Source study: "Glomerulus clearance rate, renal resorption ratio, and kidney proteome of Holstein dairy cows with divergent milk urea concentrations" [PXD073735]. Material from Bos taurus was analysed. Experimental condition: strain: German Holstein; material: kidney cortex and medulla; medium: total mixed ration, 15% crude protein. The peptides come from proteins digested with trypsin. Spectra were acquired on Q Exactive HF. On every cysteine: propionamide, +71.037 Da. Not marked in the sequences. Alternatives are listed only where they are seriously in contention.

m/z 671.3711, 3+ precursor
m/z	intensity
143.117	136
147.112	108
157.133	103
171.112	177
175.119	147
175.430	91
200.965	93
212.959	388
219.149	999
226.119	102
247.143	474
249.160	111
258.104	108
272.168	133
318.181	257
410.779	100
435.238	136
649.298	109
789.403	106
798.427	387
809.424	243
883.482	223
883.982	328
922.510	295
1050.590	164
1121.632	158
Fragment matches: 175.119 (y1 +R), 272.168 (y2 +P), 435.238 (y3 +Y), 809.424 (y6 +FNL), 922.510 (y7 +I), 1050.590 (y8 +K), 1121.632 (y9 +A), 798.427 (y14++), 883.482 (y16++ +AV), 247.143 (b2 +FV), 318.181 (b3 +A), 219.149 (a2), 143.117 (internal-VA-CO), 171.112 (internal-VA), 883.982 (y16++ isotope)
Rank 1: FVAVTSTNAAKIFNLYPR (0.99)
PTMs: none
Formula: C94H146N24O25
Monoisotopic mass: 2011.0891 Da
Matched intensity: 75%
Backbone bonds with an ion: 10 of 17
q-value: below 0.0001
Residues the ladder does not order: F1-V2, T5-A9, F13-L15